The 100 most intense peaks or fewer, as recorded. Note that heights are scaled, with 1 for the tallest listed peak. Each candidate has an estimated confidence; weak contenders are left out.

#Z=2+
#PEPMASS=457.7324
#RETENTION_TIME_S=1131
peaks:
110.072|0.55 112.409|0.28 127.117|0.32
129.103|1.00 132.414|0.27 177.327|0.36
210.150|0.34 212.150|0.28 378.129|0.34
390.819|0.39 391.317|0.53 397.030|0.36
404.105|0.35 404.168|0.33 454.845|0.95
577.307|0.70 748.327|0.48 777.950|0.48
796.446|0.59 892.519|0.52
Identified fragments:
- y1-H2O, 129.10
Proposed sequence: KDPDTNPK
Match confidence: 0.60
Neutral mass: 913.450 Da

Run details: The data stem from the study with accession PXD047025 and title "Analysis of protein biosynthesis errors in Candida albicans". The biological material was derived from Candida albicans. Recorded for this sample: strain: T0; genotype: wild type; material: cells; medium: YPD; time: exponential phase (OD 1.0-1.5). Digestion of the proteins employed trypsin. Measured on Q Exactive.